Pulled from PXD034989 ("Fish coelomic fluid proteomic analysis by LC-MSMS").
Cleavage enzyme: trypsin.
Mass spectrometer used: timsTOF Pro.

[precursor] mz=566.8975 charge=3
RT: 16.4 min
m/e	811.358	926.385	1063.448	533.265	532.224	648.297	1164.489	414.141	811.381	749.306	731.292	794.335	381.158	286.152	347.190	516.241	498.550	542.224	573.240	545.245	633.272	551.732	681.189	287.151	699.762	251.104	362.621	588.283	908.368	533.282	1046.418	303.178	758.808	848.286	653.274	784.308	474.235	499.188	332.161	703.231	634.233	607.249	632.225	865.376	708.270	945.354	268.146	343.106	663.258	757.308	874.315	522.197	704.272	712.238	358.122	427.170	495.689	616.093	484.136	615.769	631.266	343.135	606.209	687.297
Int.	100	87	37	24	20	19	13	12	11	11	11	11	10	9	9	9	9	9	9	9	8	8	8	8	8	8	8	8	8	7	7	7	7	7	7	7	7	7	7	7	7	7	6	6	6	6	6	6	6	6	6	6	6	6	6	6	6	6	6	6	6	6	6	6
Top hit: WC(cam)STTHDYDTEQR, probability 99%
PTMs: carbamidomethylation on C2
Formula: C70H99N21O27S
Calculated monoisotopic mass: 1697.6740 Da
Bond coverage: 9 of 12
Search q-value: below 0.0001
From protein: Fibronectin (fn1b, A0A8C9ZX75)
Neutral mass: 1697.671 Da
Marked peaks:
  811.358 y6
  926.385 y7
  1063.448 y8
  533.265 y4
  532.224 y8++
  648.297 y5
  1164.489 y9
  794.335 y6-NH3
  286.152 y2-NH3
  516.241 y4-NH3
  633.272 y10++
  908.368 y7-H2O
  1046.418 y8-NH3
  303.178 y2
  634.233 b10++
  631.266 y5-NH3